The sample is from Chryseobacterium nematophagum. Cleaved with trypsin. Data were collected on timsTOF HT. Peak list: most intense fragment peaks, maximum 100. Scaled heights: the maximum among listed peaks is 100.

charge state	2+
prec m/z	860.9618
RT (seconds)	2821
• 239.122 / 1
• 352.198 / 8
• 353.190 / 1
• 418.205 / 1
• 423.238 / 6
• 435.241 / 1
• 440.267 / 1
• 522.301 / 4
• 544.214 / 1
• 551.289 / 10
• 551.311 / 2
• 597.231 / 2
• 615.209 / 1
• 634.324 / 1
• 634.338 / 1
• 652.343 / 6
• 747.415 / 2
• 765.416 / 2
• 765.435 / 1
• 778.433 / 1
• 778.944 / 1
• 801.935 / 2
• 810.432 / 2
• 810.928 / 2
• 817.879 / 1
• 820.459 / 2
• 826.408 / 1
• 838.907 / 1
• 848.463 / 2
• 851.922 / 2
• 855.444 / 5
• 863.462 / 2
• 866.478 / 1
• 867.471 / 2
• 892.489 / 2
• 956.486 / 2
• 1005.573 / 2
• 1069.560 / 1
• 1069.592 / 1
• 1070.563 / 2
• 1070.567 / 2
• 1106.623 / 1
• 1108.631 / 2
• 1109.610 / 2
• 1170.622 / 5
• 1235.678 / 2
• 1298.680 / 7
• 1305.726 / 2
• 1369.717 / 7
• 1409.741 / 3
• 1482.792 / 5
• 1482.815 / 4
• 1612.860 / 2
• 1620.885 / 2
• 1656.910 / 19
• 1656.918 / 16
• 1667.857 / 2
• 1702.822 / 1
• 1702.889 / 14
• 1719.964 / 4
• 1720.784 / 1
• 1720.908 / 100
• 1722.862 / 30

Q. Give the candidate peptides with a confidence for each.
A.
1) THLAQTITSM[+15.9949]VFSLR (confidence 99%)

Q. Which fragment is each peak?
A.
352.20 → b3
423.24 → b4
522.30 → y4
551.29 → b5
634.32 → b6-H2O
652.34 → b6
747.42 → b7-H2O
765.42 → b7
778.43 → y14-CH4SO²⁺
801.94 → y14-NH3²⁺
810.43 → y14²⁺
810.93 → y14²⁺ M+1
848.46 → b8-H2O
855.44 → y7
866.48 → b8
892.49 → y8-CH4SO
956.49 → y8
1005.57 → y9-CH4SO
1069.56 → y9
1070.56 → y9 M+1
1106.62 → y10-CH4SO
1170.62 → y10
1298.68 → y11
1369.72 → y12
1482.79 → y13
1720.91 → precursor